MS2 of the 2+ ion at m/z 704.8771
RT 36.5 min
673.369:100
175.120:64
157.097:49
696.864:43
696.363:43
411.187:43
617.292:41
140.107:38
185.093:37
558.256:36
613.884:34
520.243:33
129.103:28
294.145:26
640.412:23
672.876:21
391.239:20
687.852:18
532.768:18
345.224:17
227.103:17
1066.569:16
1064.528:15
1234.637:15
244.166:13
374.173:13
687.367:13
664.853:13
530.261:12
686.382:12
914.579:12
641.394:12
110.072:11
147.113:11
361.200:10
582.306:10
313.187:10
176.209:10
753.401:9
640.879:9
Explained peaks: imm H (110.07); y1 (175.12); y3 (345.22); b8 2+ (532.77); b9 2+ (582.31); precursor-NH3 2+ (696.36); precursor-NH3 2+ isotope (696.86); y7 (753.40); b8 (1064.53); y9 (1066.57); b10 (1234.64)
Leading candidate: WREK(+56.03)HAAEVAR
Confidence: good, 90%
Mods: propionylation on K4 | Elemental formula: C62H97N21O17 | Cleavages seen: 5 of 10 | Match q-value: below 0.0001 | From protein: Nestin (NES, P48681) | Precursor neutral mass: 1407.740 Da

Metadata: This sample is of Homo sapiens origin. Experimental condition: strain: U2OS; material: cells (histone gel bands from total extract). Enzyme used for proteolysis: trypsin. The instrument was Q Exactive HF, and the fragmentation method was HCD.